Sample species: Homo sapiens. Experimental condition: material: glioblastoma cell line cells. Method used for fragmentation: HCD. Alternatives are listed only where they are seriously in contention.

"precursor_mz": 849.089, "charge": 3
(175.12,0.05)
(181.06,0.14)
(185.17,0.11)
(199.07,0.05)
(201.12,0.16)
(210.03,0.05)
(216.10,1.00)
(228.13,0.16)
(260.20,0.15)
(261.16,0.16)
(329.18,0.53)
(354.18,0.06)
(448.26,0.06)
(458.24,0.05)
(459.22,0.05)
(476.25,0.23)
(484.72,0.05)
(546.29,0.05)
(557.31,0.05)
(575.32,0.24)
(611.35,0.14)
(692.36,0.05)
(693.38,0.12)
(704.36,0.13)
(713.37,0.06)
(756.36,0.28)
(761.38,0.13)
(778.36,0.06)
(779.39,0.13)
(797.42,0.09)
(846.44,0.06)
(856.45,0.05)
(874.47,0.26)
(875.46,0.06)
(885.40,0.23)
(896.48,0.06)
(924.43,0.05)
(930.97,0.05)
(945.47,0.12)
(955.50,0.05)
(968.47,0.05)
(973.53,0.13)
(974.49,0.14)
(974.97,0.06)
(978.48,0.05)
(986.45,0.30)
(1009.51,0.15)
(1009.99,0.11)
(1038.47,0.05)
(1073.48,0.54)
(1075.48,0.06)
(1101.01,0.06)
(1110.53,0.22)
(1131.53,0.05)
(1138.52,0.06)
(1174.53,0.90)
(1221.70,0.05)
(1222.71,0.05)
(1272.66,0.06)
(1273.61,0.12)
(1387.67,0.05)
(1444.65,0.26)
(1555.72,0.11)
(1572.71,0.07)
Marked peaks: 260.20 = y2, 756.36 = y6, 885.40 = y7, 986.45 = y8, 1073.48 = y9, 1174.53 = y10, 1273.61 = y11, 1444.65 = y13, 1572.71 = y14, 216.10 = b2, 329.18 = b3, 476.25 = b4, 575.32 = b5, 704.36 = b6, 761.38 = b7, 874.47 = b8, 973.53 = b9, 1272.66 = b12, 692.36 = y6-CH4SO, 484.72 = y8-H2O 2+, 1110.53 = y10-CH4SO, 1555.72 = y14-NH3, 778.36 = y14-NH3 2+, 199.07 = b2-NH3, 458.24 = b4-H2O, 459.22 = b4-NH3, 557.31 = b5-H2O, 856.45 = b8-H2O, 448.26 = a4, 201.12 = VT internal, 228.13 = VQ internal, 261.16 = LF internal
Peptide: SQLFVEGLVQGNVTSTESM(ox)DFLK, probability 0.99
Modified residues: oxidation on M19
Monoisotopic mass: 2544.2418 Da
Cleavages seen: 16 of 22
Source protein: Nardilysin (NRDC, O43847)
Location: 853-875
Species: Homo sapiens